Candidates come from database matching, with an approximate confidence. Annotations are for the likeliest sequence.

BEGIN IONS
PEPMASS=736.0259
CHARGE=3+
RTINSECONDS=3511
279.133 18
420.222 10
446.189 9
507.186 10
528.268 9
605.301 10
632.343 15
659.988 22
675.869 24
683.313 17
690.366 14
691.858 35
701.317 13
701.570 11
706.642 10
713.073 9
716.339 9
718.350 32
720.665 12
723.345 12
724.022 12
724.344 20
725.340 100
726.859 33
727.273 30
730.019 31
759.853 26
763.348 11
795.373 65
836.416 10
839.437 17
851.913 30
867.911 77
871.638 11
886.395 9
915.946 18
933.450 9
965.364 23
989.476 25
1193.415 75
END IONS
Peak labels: {"716.339": "y12²⁺", "759.853": "y13²⁺ +S", "795.373": "y14²⁺ +A", "851.913": "y15²⁺ +I", "915.946": "y16²⁺ +Q", "989.476": "y17²⁺ +F", "659.988": "y17³⁺", "730.019": "precursor-H2O³⁺"}
Ranking:
- EVFQIASNDHDAAINRYSR - 90%
Modified residues: none
Theoretical neutral mass: 2205.0563 Da
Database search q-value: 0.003
Order not fixed by the main ion series: E1-V2, N8-R19

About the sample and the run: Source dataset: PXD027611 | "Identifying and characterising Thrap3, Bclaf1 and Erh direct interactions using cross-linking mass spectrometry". Sample from Mus musculus. Conditions of this sample: strain: mouse embryonic stem cells; material: nuclear extract; treatment: DSSO cross-linking; extract: anti-ARID1A immunoprecipitation, high-pH reversed-phase fractionated. The digestion used trypsin. Precursors were fragmented using CID; instrument: Orbitrap Fusion Lumos.